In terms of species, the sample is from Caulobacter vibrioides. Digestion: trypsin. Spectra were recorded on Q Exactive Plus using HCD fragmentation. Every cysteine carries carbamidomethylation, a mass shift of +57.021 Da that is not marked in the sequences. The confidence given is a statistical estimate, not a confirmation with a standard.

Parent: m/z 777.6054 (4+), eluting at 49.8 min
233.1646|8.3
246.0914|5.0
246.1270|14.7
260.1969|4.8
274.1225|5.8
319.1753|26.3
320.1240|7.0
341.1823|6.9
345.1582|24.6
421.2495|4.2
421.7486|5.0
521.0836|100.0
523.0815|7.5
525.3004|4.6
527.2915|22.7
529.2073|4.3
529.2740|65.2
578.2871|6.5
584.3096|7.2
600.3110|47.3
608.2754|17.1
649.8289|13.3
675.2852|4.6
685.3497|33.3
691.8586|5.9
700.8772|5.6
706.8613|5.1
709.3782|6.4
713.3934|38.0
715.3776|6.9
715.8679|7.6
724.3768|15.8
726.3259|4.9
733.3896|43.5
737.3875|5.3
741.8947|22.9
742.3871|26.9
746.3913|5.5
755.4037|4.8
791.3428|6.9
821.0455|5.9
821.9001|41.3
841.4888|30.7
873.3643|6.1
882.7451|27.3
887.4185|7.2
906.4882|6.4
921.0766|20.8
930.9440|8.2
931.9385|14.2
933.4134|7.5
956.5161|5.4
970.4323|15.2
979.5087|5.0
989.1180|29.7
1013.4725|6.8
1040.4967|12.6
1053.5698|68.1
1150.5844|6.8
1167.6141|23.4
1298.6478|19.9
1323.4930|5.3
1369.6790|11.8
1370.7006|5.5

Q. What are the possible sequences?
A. {"AAGFDWREPGCSMCLAMNPDKLAPQER": "99%"}

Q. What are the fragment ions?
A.
  246.09 MN internal
  246.13 CL-CO internal
  274.12 CL internal
  320.12 GFD internal
  341.18 PDK internal
  345.16 CLA internal
  421.25 y(7)^2+
  525.30 PDKLA internal
  527.29 y(9)^2+
  529.27 y(4)
  584.31 y(10)^2+
  600.31 y(5)
  649.83 y(11)^2+
  685.35 y(12)^2+
  713.39 y(6)
  741.89 y(13)^2+
  821.90 y(14)^2+
  841.49 y(7)
  882.75 y(22)^3+
  887.42 y(15)^2+
  921.08 y(23)^3+
  930.94 y(16)^2+
  933.41 b(8)
  956.52 y(8)
  989.12 y(25)^3+
  1053.57 y(9)
  1150.58 y(10)-NH3
  1167.61 y(10)
  1298.65 y(11)
  1369.68 y(12)

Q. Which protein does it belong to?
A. 3-isopropylmalate dehydratase large subunit (leuC, B8GY66), residues 405 to 431.

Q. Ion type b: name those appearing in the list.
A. b8.